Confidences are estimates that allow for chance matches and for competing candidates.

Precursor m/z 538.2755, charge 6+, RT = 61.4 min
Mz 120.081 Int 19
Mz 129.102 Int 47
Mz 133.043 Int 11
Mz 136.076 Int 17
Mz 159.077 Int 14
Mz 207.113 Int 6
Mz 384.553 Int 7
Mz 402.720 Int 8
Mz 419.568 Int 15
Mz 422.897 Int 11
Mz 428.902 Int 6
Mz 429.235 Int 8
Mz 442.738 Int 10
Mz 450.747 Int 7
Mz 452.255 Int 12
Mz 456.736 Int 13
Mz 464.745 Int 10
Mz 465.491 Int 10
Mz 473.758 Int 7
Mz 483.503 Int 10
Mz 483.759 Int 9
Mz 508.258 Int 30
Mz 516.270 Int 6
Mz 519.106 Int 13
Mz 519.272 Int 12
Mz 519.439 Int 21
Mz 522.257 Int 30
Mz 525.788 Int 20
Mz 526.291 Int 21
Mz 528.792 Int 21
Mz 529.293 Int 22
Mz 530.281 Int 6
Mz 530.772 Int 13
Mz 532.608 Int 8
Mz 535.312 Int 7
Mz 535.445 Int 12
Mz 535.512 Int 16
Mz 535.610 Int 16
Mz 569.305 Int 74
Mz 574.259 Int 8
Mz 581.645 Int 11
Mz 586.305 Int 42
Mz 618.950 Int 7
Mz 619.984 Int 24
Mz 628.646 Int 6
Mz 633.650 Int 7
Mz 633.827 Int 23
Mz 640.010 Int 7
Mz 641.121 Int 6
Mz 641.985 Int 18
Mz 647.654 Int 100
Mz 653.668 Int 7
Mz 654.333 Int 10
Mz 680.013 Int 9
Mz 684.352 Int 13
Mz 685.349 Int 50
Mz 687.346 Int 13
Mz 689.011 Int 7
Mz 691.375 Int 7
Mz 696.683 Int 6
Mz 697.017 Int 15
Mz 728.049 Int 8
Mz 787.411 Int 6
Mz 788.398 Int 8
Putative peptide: DTRPAGRSAMKLGSRGTDTESFVSRLRSEG
Reliability: high
Other possibilities: none close
Modified residues: none
Molecular formula: C131H222N46O47S
Monoisotopic mass: 3223.6116 Da
Intensity explained: 60%
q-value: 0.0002
Precursor neutral mass: 3223.609 Da
Annotated peaks: y18 3+ = 647.654 | y10 2+ = 569.305 | y19 3+ = 685.349 | b11 2+ = 586.305 | b10 2+ = 522.257 | b18 3+ = 619.984 | y11 2+ = 633.827 | y29 6+ iso2 = 519.439 | y9 2+ iso1 = 526.291 | y9 2+ = 525.788 | Imm-F = 120.081 | p-NH3 6+ iso1 = 535.610 | b20 3+ iso1 = 697.017 | internal SA = 159.077 | y29 6+ = 519.106 | y12 2+ = 684.352 | b9 2+ = 456.736 | y29 6+ iso1 = 519.272 | p-NH3 6+ = 535.445 | y8 2+ = 452.255 | b17 3+ = 581.645 | b12 3+ iso1 = 429.235 | y20 3+ = 728.049 | y7 2+ = 402.720 | b19 3+ = 653.668 | y7-NH3 = 787.411 | b20 3+ = 696.683 | b12 3+ = 428.902 | y17 3+ = 628.646

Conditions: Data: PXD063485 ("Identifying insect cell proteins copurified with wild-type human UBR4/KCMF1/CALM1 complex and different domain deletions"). This one is from Trichoplusia ni. The sample: strain: High Five cells; material: purified recombinant human UBR4/KCMF1/CALM1 complex with copurified insect proteins; extract: HisTrap affinity and size-exclusion purification. Digested with Asp-N. Acquired on Orbitrap Exploris 480 with HCD.